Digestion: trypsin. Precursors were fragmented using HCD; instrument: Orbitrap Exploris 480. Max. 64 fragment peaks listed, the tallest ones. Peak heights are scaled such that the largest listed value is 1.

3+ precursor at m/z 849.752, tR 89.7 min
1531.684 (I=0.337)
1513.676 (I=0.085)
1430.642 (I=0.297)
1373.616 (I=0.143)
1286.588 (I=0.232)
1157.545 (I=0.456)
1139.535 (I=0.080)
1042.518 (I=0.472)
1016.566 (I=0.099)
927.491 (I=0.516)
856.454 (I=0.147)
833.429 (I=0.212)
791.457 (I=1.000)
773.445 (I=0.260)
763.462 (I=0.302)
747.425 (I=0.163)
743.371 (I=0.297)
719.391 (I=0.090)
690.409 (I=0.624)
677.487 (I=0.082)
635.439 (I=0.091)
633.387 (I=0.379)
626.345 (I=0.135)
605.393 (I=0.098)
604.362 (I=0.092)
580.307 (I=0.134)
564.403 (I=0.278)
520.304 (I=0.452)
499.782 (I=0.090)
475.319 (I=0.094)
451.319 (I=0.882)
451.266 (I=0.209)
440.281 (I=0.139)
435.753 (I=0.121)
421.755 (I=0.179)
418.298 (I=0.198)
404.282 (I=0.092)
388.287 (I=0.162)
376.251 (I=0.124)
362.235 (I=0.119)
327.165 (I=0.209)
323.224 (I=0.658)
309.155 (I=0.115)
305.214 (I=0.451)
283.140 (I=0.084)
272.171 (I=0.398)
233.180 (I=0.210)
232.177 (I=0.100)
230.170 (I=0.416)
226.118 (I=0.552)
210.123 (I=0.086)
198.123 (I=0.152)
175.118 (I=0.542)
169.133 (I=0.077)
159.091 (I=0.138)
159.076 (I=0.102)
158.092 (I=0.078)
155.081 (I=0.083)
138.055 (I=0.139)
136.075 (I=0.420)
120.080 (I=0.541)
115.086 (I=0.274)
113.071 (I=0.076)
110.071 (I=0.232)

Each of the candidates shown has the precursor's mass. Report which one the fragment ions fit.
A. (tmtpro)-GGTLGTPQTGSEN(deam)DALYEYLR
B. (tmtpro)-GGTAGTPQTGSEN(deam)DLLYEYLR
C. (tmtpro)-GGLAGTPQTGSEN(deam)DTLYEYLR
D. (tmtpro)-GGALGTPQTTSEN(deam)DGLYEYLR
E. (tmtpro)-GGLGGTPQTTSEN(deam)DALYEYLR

It's A: (tmtpro)-GGTLGTPQTGSEN(deam)DALYEYLR. Matched ions (b and y): 18 for A, 7 for B, 6 for C, 6 for D and 12 for E.

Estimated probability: 99%
Peak identities: 136.075 -> imm Y, 158.092 -> y1-NH3, 159.076 -> int(GT), 175.118 -> y1, 198.123 -> int(PQ-CO), 226.118 -> int(PQ), 305.214 -> cleaved tag, 309.155 -> int(TPQ-H2O), 327.165 -> int(TPQ), 362.235 -> b1, 451.266 -> y3, 520.304 -> b3, 580.307 -> y4, 605.393 -> a4, 633.387 -> b4, 690.409 -> b5, 743.371 -> y5, 763.462 -> a6, 773.445 -> b6-H2O, 791.457 -> b6, 856.454 -> y6, 927.491 -> y7, 1016.566 -> b8, 1042.518 -> y8, 1139.535 -> y9-H2O, 1157.545 -> y9, 1286.588 -> y10, 1373.616 -> y11, 1430.642 -> y12, 1513.676 -> y13-H2O, 1531.684 -> y13